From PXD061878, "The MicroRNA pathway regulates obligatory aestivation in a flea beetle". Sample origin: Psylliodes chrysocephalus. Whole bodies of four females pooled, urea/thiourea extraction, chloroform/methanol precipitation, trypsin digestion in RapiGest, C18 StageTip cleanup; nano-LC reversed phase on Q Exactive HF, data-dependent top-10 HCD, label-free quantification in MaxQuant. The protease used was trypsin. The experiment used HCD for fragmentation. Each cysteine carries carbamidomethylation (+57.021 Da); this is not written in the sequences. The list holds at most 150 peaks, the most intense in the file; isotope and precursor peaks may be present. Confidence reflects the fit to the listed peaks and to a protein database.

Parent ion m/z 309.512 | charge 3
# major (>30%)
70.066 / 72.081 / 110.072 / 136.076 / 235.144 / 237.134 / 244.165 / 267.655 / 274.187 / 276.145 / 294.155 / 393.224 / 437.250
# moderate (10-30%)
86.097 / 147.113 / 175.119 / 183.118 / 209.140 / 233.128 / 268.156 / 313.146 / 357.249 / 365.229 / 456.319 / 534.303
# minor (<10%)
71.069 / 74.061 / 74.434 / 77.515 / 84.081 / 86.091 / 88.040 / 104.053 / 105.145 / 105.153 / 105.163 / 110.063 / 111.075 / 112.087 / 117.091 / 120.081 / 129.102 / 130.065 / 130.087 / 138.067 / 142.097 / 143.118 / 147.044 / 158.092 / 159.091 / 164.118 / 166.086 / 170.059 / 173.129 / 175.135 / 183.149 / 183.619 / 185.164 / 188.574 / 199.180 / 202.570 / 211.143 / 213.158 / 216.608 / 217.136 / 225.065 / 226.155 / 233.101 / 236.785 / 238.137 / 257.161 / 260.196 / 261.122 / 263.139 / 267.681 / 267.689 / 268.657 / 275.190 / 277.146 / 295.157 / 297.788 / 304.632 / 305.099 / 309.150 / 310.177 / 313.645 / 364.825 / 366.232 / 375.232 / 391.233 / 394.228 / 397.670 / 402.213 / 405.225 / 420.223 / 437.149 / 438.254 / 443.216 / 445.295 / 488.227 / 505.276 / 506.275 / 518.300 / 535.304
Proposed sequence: HVGVPYVR 0.99
Modifications: none | Calculated monoisotopic mass: 925.5134 Da | Matched intensity: 72% | Bonds covered: 6 of 7 | Protein's organism: Psylliodes chrysocephalus | Observed mass: 925.514 Da | Order taken from the database: H1-V2
Matched peaks: imm. P = 70.07; imm. P isotope = 71.07; imm. V = 72.08; imm. H = 110.07; imm. H isotope = 111.08; imm. R-NH3 = 112.09; imm. Y = 136.08; y(1)-NH3 = 158.09; y(1) = 175.12; a(2) = 209.14; int. PY-CO = 233.13; int. YV-CO = 235.14; b(2) = 237.13; b(2) isotope = 238.14; y(2)-NH3 = 257.16; int. PY = 261.12; int. YV = 263.14; y(4)^2 = 267.66; y(4)^2 isotope = 268.16; y(4)^2 2nd isotope = 268.66; y(2) = 274.19; y(2) isotope = 275.19; b(3)-H2O = 276.15; b(3)-H2O isotope = 277.15; b(3) = 294.16; b(3) isotope = 295.16; a(4) = 365.23; a(4) isotope = 366.23; b(4) = 393.22; b(4) isotope = 394.23; y(3)-NH3 = 420.22; y(3) = 437.25; y(3) isotope = 438.25; y(4) = 534.30; y(4) isotope = 535.30